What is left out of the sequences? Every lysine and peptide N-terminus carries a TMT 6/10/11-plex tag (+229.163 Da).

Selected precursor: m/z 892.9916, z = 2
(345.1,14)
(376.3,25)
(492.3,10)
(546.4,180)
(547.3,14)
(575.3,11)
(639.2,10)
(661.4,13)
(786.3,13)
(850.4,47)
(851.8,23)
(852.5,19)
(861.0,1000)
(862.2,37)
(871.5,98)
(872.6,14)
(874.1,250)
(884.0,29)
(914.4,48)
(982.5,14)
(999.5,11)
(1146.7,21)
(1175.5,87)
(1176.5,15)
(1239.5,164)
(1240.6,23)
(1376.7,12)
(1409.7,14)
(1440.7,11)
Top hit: DFM(ox)FQPLDGLK
Chance of being right: 0.99
Modified residues: oxidation on M3 | Chemical formula: C77[13C]8H131N15[15N]2O22S | Precursor mass error: +5.7 ppm | Explained intensity: 31% | Backbone bonds with an ion: 7 of 10 | Protein: Disks large-associated protein 5 (DLGAP5, Q15398) | Protein positions: 311-321 | Protein's organism: Homo sapiens | Precursor neutral mass: 1783.969 Da | Order taken from the database: F2-M3, P6-L7, G9-L10
Fragment matches: 376.3 (y1); 546.4 (y3); 661.4 (y4); 871.5 (y6); 1146.7 (y8); 345.1 (b1); 639.2 (b3); 786.3 (b4); 914.4 (b5); 1239.5 (b8); 1409.7 (b10); 884.0 (precursor-H2O 2+); 547.3 (y3 isotope); 872.6 (y6 isotope); 1240.6 (b8 isotope)

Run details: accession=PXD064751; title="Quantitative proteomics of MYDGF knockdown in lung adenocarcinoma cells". Taxonomy: Homo sapiens. The peptides come from proteins digested with trypsin. Acquired on Orbitrap Fusion Lumos with CID. Fragment masses are of low resolution, good to about 0.5 m/z.